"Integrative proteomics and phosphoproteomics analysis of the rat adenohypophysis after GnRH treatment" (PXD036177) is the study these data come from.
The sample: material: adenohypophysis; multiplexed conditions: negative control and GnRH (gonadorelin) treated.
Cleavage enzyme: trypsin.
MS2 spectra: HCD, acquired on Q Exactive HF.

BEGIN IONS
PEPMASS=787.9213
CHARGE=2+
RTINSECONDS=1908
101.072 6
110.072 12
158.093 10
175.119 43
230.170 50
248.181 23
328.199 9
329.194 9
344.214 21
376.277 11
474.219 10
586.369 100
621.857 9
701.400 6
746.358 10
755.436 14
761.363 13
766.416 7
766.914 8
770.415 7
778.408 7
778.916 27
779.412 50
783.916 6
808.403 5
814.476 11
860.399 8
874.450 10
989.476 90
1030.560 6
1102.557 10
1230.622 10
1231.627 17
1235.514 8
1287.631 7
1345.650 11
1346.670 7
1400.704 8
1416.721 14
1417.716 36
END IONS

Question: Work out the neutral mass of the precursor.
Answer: The expression (m/z − 1.00728) × 2 evaluates to 1573.828 Da.

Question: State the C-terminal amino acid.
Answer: Arginine (R).

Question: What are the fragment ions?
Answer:
175.119  y1
586.369  y5
701.400  y6
814.476  y7
1030.560  y9
1231.627  y12
344.214  b1
761.363  b6
874.450  b7
989.476  b8
1102.557  b9
1230.622  b10
1287.631  b11
1400.704  b12
158.093  y1-NH3
328.199  y3-NH3
778.916  precursor-H2O^2
779.412  precursor-NH3^2
101.072  immonium Q
230.170  whole tag

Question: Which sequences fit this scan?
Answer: [TMT6plex]-NGGSSELDLQGIR (confident, 99%)